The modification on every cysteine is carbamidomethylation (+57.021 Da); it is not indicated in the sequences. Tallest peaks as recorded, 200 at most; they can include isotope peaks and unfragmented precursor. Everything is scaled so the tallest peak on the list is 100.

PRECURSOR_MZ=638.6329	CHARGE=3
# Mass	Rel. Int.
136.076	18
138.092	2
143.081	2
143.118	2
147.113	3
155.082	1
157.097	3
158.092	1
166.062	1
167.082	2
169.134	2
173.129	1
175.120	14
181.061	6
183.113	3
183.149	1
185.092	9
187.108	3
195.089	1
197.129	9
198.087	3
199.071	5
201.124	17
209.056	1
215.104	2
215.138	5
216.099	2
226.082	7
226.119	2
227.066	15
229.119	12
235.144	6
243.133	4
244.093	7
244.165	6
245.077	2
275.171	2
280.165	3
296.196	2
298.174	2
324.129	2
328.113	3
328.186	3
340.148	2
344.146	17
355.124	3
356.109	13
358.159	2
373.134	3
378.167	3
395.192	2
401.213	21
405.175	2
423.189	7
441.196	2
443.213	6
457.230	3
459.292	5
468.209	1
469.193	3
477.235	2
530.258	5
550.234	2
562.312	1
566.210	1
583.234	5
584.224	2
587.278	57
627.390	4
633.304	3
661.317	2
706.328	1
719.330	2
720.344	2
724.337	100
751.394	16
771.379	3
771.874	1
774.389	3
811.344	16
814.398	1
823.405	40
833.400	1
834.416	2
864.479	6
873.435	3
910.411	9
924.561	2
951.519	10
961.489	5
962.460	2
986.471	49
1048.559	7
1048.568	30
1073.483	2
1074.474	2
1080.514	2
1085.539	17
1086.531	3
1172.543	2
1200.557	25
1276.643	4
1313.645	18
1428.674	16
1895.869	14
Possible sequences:
1. QDELDLDVYVHGEPER (prob. 99%)
Precursor mass error: -1.8 ppm
Share of listed intensity explained: 71%
Protein: 5-methyltetrahydropteroyltriglutamate--homocysteine S-methyltransferase (BJF96_g7492, A0A2J8FR33)
Residues: 480-495
Termini: one end was not made by the enzyme
Order not shown by the fragments: Q1-D2, P14-E15
Peaks accounted for: 175.120 is y1, 401.213 is y3, 530.258 is y4, 587.278 is y5, 724.337 is y6, 823.405 is y7, 986.471 is y8, 1085.539 is y9, 1200.557 is y10, 1313.645 is y11, 1428.674 is y12, 771.379 is y13^2, 244.093 is b2, 373.134 is b3, 158.092 is y1-NH3, 706.328 is y6-H2O, 226.082 is b2-H2O, 227.066 is b2-NH3, 355.124 is b3-H2O, 356.109 is b3-NH3, 468.209 is b4-H2O, 469.193 is b4-NH3, 583.234 is b5-H2O, 584.224 is b5-NH3, 811.344 is b7-H2O, 910.411 is b8-H2O, 1073.483 is b9-H2O, 1172.543 is b10-H2O, 216.099 is a2, 187.108 is int. DV-CO, 195.089 is int. HG, 201.124 is int. LD-CO, 215.104 is int. DV, 215.138 is int. EL-CO, 229.119 is int. LD, 243.133 is int. EL, 245.077 is int. DE, 324.129 is int. HGE, 328.186 is int. LDV, 340.148 is int. DEL-H2O, 344.146 is int. DLD, 358.159 is int. DEL, 378.167 is int. DVY, 443.213 is int. DLDV, 457.230 is int. LDLD, 477.235 is int. DVYV, 136.076 is imm(Y), 771.874 is y13^2 isotope

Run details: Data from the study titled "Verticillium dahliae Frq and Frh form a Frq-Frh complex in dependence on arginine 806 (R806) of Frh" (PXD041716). The analysed material came from Verticillium dahliae JR2. The sample: strain: JR2; material: mycelium; medium: simulated xylem medium; time: 2 days; extract: GFP pull-down eluate. Digestion of the proteins employed trypsin. The mass spectrometer was Q Exactive HF. These are deconvoluted peaks, so an ion of higher charge, the precursor included, can appear at its 1+ m/z.